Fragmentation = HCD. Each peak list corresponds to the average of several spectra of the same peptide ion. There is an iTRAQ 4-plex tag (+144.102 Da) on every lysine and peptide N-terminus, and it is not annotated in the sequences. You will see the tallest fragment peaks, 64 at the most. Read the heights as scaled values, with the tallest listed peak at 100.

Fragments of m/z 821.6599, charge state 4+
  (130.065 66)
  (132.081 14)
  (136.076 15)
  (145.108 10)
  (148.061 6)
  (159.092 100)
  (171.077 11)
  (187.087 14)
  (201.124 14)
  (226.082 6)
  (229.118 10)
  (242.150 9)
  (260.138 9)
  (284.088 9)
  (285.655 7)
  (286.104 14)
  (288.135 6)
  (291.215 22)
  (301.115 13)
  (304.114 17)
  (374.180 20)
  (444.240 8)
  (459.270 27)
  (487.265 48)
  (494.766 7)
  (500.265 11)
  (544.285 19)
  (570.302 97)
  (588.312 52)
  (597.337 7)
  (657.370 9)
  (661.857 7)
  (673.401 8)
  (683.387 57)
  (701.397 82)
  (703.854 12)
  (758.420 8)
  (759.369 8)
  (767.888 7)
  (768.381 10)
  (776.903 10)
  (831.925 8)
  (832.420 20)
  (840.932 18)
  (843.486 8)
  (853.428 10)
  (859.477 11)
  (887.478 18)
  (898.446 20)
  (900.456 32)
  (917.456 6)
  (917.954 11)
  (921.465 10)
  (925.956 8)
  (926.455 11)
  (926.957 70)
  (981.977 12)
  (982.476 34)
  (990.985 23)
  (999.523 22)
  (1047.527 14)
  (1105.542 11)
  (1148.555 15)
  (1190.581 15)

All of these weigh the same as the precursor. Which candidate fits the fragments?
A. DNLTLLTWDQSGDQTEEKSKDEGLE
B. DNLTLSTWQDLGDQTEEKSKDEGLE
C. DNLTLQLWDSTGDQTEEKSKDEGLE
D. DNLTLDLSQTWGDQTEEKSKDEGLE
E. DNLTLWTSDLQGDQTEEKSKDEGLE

Best fit: E
b and y ions with a match: 13 for A, 13 for B, 13 for C, 13 for D and 18 for E.

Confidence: 0.99
Fragment matches: 145.11 -> cleaved tag; 148.06 -> y1; 159.09 -> imm(W); 201.12 -> internal DL-CO; 229.12 -> internal DL; 242.15 -> internal LQ; 260.14 -> b1; 286.10 -> internal TSD-H2O; 288.14 -> internal WT; 301.12 -> internal QGD; 304.11 -> internal TSD; 374.18 -> b2; 459.27 -> a3; 487.27 -> b3; 570.30 -> b4-H2O; 588.31 -> b4; 597.34 -> y8^2; 661.86 -> y9^2; 673.40 -> a5; 683.39 -> b5-H2O; 701.40 -> b5; 776.90 -> y11^2; 831.93 -> y12-H2O^2; 832.42 -> y12-NH3^2; 840.93 -> y12^2; 859.48 -> a6; 887.48 -> b6; 898.45 -> y13^2; 917.95 -> y14-H2O^2; 921.47 -> y7; 926.96 -> y14^2; 981.98 -> y15-H2O^2; 982.48 -> y15-NH3^2; 990.99 -> y15^2; 1047.53 -> y16^2; 1148.56 -> y18^2; 1190.58 -> b9